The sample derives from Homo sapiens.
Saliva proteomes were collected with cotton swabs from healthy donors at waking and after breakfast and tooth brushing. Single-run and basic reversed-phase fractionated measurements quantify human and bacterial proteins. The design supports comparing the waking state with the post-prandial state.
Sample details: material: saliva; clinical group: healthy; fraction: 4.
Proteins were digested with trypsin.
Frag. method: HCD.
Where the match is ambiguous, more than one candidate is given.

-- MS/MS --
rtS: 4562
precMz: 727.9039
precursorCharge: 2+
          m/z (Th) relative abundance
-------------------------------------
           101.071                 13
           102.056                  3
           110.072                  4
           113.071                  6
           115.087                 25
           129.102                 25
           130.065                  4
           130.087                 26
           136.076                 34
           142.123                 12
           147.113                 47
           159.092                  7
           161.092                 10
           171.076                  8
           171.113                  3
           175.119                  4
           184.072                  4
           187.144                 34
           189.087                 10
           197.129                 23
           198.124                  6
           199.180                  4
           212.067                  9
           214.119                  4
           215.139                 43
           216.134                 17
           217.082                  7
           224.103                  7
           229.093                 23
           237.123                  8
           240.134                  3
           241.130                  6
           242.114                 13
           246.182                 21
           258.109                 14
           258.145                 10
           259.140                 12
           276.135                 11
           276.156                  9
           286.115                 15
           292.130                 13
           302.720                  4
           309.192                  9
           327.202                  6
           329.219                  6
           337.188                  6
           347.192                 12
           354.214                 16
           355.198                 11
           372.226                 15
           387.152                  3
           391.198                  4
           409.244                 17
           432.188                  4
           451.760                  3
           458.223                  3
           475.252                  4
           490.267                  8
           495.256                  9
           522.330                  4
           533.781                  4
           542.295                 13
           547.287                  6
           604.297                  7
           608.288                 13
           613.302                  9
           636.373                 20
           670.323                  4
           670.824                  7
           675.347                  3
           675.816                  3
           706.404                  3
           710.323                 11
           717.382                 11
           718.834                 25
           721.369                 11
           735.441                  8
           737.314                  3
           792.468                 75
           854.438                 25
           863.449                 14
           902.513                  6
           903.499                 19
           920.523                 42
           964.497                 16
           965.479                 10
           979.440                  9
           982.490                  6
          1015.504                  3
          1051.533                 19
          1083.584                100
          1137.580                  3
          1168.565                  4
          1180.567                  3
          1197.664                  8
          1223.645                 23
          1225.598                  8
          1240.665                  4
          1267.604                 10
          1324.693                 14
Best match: ITR(cit)YQGVNLYVK (confident, 99%)
Mods: citrullination on R3; Mass error: +0.2 ppm; From protein: Polyadenylate-binding protein 1 (PABPC1, P11940)
Peak labels: 101.071 imm. Q; 129.102 y1-H2O+; 130.087 y1-NH3+; 136.076 imm. Y; 147.113 y1+; 187.144 a2+; 197.129 b2-H2O+; 214.119 VN internal; 215.139 b2+; 241.130 TR(cit)-H2O internal; 246.182 y2+; 259.140 TR(cit) internal; 292.130 YQ internal; 327.202 VNL internal; 354.214 b3-H2O+; 355.198 b3-NH3+; 372.226 b3+; 391.198 NLY internal; 409.244 y3+; 490.267 VNLY internal; 522.330 y4+; 533.781 y9-NH3++; 542.295 y9++; 636.373 y5+; 735.441 y6+; 792.468 y7+; 903.499 y8-NH3+; 920.523 y8+; 1083.584 y9+; 1223.645 y10-NH3+; 1240.665 y10+; 1324.693 y11-NH3+